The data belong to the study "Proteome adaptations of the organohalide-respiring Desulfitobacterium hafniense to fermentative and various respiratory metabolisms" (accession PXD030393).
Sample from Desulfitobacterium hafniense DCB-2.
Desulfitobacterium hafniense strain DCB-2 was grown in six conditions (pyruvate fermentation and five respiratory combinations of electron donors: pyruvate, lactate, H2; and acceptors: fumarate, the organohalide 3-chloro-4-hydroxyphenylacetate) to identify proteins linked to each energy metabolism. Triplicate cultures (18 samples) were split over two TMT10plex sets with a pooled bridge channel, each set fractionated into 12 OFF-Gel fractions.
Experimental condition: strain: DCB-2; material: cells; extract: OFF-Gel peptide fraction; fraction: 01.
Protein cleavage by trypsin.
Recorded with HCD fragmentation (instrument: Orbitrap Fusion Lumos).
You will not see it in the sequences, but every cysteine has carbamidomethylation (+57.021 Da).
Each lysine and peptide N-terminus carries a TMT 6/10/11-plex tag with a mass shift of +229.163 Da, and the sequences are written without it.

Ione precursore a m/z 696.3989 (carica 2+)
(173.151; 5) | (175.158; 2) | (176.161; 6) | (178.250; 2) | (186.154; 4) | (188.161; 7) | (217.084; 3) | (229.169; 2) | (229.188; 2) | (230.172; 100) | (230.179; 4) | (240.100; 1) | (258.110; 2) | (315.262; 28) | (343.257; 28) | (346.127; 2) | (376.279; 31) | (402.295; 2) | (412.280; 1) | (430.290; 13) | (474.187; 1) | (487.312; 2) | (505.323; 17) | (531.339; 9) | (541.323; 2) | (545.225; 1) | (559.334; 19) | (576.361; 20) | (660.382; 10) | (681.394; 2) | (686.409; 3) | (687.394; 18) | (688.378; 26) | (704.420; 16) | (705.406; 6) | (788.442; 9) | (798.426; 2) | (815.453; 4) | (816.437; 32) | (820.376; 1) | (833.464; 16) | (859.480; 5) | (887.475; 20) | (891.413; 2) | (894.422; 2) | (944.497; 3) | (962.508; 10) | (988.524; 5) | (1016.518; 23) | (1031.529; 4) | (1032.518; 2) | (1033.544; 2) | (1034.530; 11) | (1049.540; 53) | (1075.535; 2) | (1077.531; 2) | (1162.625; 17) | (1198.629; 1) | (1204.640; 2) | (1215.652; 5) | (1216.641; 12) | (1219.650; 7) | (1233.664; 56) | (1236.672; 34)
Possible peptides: {"ISEEQAEK": 0.99}
Mods: only the fixed ones
Molecular formula: C54[13C]8H104N12[15N]2O21
Matched intensity: 73%
Cleavages seen: 7 of 7
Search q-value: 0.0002
Precursor neutral mass: 1390.783 Da
Peak assignments:
(173.151; 5) n/a | (175.158; 2) n/a | (176.161; 6) n/a | (178.250; 2) n/a | (186.154; 4) n/a | (188.161; 7) n/a | (217.084; 3) internal SE | (229.169; 2) n/a | (229.188; 2) n/a | (230.172; 100) tag ion | (230.179; 4) n/a | (240.100; 1) internal EQ-H2O | (258.110; 2) internal EQ | (315.262; 28) a1 | (343.257; 28) b1 | (346.127; 2) internal SEE | (376.279; 31) y1 | (402.295; 2) a2 | (412.280; 1) b2-H2O | (430.290; 13) b2 | (474.187; 1) internal SEEQ | (487.312; 2) y2-H2O | (505.323; 17) y2 | (531.339; 9) a3 | (541.323; 2) b3-H2O | (545.225; 1) n/a | (559.334; 19) b3 | (576.361; 20) y3 | (660.382; 10) a4 | (681.394; 2) n/a | (686.409; 3) y4-H2O | (687.394; 18) precursor-H2O++ | (688.378; 26) b4 | (704.420; 16) y4 | (705.406; 6) n/a | (788.442; 9) a5 | (798.426; 2) b5-H2O | (815.453; 4) y5-H2O | (816.437; 32) b5 | (820.376; 1) n/a | (833.464; 16) y5 | (859.480; 5) a6 | (887.475; 20) b6 | (891.413; 2) n/a | (894.422; 2) n/a | (944.497; 3) y6-H2O | (962.508; 10) y6 | (988.524; 5) a7 | (1016.518; 23) b7 | (1031.529; 4) y7-H2O | (1032.518; 2) y7-NH3 | (1033.544; 2) n/a | (1034.530; 11) n/a | (1049.540; 53) y7 | (1075.535; 2) n/a | (1077.531; 2) n/a | (1162.625; 17) n/a | (1198.629; 1) n/a | (1204.640; 2) n/a | (1215.652; 5) n/a | (1216.641; 12) n/a | (1219.650; 7) n/a | (1233.664; 56) n/a | (1236.672; 34) n/a